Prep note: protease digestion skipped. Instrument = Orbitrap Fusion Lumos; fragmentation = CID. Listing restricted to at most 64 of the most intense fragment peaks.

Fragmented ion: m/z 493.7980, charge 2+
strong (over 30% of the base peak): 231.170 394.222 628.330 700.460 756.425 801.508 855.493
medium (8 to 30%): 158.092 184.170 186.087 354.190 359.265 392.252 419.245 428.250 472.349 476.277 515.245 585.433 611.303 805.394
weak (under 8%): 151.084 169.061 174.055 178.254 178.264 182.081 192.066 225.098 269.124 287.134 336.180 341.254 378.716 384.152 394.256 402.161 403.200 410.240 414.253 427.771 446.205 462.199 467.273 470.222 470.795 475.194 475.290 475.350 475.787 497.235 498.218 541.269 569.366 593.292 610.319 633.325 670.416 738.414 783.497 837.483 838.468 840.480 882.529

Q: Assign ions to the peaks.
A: 231.17 y2 +VL; 359.27 y3 +K; 472.35 y4 +L; 585.43 y5 +L; 700.46 y6 +D; 801.51 y7 +T; 186.09 b2 +NA; 287.13 b3 +T; 402.16 b4 +D; 515.25 b5 +L; 628.33 b6 +L; 756.43 b7 +K; 378.72 b7^2; 855.49 b8 +V; 428.25 b8^2; 341.25 y3-H2O; 783.50 y7-H2O; 392.25 y7-H2O^2; 427.77 y8-H2O^2; 169.06 b2-NH3; 269.12 b3-H2O; 384.15 b4-H2O; 497.24 b5-H2O; 498.22 b5-NH3; 610.32 b6-H2O; 611.30 b6-NH3; 738.41 b7-H2O; 837.48 b8-H2O; 838.47 b8-NH3; 419.25 b8-H2O^2; 158.09 a2

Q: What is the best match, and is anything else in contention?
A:
1. NATDLLKVL [99%]

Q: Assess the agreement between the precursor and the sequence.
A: m/z calculated: 493.7977. Resulting error: +0.7 ppm.

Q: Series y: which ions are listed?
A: y2, y3, y4, y5, y6 and y7.

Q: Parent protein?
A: SH3 and multiple ankyrin repeat domains protein 3 (SHANK3, Q9BYB0), residues 236 to 244.